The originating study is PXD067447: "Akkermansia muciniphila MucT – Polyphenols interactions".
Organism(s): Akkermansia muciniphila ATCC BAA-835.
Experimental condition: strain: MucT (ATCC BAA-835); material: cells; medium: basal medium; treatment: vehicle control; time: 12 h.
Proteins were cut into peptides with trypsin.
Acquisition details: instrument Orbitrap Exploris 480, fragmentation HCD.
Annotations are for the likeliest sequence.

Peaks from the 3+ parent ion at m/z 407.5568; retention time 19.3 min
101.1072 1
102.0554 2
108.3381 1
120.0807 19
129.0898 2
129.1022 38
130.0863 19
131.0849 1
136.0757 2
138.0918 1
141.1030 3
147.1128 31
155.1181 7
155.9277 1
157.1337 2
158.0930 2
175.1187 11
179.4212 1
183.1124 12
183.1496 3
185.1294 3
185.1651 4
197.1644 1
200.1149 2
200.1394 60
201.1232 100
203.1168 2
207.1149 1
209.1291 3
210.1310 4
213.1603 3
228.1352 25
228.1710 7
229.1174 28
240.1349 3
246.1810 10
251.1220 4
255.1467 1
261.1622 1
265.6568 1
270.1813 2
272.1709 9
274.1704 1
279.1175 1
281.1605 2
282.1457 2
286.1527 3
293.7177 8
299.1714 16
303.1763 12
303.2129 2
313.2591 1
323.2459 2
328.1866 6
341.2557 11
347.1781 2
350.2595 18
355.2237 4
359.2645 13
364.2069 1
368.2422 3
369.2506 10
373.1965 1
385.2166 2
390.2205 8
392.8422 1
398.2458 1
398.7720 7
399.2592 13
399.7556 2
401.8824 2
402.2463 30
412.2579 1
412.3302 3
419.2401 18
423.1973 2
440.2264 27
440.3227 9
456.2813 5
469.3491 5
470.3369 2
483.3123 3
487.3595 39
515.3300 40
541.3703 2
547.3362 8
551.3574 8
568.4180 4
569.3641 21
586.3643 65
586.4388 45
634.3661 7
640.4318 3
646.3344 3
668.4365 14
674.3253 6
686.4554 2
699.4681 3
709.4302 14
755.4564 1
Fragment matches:
y1 +R 175.1187
y2 +P 272.1709
y3 +F 419.2401
y4 +K 547.3362
y4 2+ 274.1704
y5 +S 634.3661
b4 440.2264
b6 +FS 674.3253
y1-NH3 158.0930
y2-NH3 255.1467
y4-NH3 2+ 265.6568
b4-NH3 423.1973
a6 646.3344
precursor-NH3 3+ 401.8824
immonium K 101.1072
immonium F 120.0807
Best candidate: RAPDFSKFPR
Assignment confidence: fairly confident
PTMs: none | Elemental formula: C56H85N17O14 | Theoretical neutral mass: 1219.6462 Da | Error: +1.9 ppm | Intensity explained: 12% | Cleavages seen: 6 of 9 | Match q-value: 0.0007 | From protein: 1,4-dihydroxy-2-naphthoyl-CoA synthase (menB, B2UMY4) | Protein positions: 263-272
Probable second peptide in the scan: DLVKLVK/2 at m/z 407.77, with y1 147.1128, b2 229.1174, y2 246.1810, b3 328.1866, y3 359.2645, b4 456.2813, y4 487.3595, b5 569.3641, b6 668.4365